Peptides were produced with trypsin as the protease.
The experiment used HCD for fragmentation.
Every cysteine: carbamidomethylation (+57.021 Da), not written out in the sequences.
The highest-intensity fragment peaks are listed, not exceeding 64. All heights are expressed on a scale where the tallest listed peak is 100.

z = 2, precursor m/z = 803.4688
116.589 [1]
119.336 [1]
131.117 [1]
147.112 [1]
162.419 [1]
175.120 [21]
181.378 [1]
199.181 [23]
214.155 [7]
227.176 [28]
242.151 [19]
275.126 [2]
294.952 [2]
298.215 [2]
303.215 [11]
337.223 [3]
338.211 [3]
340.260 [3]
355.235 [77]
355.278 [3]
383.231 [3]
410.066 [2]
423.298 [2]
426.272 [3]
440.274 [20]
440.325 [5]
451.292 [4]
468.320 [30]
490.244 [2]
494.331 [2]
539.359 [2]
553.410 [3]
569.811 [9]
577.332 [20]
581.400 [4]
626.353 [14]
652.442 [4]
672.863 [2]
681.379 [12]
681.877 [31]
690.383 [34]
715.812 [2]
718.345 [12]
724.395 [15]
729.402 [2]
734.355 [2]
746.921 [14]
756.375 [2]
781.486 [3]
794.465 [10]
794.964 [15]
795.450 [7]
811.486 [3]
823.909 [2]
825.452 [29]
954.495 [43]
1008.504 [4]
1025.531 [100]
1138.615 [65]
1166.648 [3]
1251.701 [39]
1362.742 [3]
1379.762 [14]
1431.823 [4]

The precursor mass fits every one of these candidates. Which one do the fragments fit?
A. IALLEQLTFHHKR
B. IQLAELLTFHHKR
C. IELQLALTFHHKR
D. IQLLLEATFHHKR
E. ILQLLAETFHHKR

ILQLLAETFHHKR, candidate E. Series b and y, matched ions: 11 for A, 15 for B, 10 for C, 19 for D and 21 for E.

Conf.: secure
What each peak is:
y1 175.12
a2 199.18
internal-LQ-28 214.16
b2 227.18
internal-LQ 242.15
internal-HH 275.13
internal-LLA 298.22
y2 303.22
b3-18 337.22
b3-17 338.21
b3 355.24
internal-QLLA 426.27
y3 440.27
a4 440.33
b4-17 451.29
b4 468.32
a5 553.41
y9(2+) 569.81
y4 577.33
b5 581.40
y10(2+) 626.35
b6 652.44
y11-18(2+) 681.38
y11(2+) 690.38
y12(2+) 746.92
b7 781.49
parent-18(2+) 794.47
parent-18(2+) M+1 794.96
y6 825.45
y7 954.50
y8-17 1008.50
y8 1025.53
y9 1138.62
y10 1251.70
y11-17 1362.74
y11 1379.76
b12 1431.82